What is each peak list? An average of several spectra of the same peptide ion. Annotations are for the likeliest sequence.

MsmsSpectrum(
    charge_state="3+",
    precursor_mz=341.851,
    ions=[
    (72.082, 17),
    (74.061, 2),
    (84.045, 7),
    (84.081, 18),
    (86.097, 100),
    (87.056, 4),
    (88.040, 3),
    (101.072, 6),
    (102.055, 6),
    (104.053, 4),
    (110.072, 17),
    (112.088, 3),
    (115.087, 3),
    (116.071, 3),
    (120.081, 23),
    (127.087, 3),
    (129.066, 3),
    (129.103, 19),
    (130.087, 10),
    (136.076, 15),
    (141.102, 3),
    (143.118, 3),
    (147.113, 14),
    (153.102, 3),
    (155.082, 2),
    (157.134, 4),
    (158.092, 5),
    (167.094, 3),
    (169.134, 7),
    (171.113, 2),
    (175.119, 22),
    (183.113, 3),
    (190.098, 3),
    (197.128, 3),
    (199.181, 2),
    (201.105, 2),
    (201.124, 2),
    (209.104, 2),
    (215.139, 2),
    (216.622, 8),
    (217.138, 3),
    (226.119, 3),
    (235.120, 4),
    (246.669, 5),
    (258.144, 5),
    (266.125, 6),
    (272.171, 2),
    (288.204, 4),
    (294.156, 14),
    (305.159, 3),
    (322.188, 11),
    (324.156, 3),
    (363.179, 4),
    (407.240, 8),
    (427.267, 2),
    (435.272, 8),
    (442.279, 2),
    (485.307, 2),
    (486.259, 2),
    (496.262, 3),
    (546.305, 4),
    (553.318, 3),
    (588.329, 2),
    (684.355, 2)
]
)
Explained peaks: 175.119 [y(1)] | 322.188 [y(2)] | 435.272 [y(3)] | 129.066 [b(2)] | 266.125 [b(3)] | 363.179 [b(4)] | 158.092 [y(1)-NH3] | 305.159 [y(2)-NH3] | 546.305 [y(4)-H2O] | 101.072 [a(2)] | 209.104 [internal AH] | 235.120 [internal HP] | 324.156 [internal PPE] | 84.045 [immonium E-H2O] | 86.097 [immonium L/I] | 102.055 [immonium E] | 110.072 [immonium H] | 112.088 [immonium R-NH3] | 120.081 [immonium F]
Leading candidate: GAHPPELFR, firm, 99%
Modifications: none; Share of listed intensity explained: 51%

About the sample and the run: The origin of the sample is Escherichia coli. Fragmentation was done with HCD.